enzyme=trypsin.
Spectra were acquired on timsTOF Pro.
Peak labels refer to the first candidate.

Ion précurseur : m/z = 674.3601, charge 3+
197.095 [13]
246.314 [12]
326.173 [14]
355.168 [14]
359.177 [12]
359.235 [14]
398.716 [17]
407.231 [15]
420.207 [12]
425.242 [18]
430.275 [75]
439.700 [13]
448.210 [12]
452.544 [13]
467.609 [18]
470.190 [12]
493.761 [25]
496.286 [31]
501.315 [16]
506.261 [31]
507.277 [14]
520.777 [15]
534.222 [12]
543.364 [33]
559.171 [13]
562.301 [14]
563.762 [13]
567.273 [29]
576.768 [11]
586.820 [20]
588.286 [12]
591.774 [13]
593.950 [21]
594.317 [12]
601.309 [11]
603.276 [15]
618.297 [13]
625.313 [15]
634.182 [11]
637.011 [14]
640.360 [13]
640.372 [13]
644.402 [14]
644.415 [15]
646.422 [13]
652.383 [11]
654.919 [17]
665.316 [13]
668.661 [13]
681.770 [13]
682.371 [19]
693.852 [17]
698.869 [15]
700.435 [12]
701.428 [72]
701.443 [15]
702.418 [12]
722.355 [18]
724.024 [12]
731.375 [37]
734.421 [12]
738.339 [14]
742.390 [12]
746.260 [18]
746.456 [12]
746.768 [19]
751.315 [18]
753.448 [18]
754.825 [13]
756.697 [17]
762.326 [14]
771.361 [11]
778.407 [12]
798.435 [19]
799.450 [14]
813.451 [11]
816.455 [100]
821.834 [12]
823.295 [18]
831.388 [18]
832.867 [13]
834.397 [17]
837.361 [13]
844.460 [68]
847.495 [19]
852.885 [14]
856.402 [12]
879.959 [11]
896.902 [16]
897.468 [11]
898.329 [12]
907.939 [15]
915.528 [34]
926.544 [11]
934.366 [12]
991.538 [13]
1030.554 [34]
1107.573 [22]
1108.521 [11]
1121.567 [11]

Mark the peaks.
816.455: y8, 430.275: y4, 701.428: y7, 844.460: b7, 731.375: b6, 915.528: y9, 1030.554: y10, 543.364: y5, 798.435: y8-H2O, 644.415: y6, 359.235: y3, 991.538: b8, 594.317: b10-H2O^2, 879.959: b16-NH3^2

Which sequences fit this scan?
KLDTIC[Carbamidomethyl]LFDVDGTIALAR (0.99)

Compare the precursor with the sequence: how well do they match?
Taking 674.3627 as the calculated m/z, the error equals -3.9 ppm.

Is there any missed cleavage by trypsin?
After K1; 1 in total.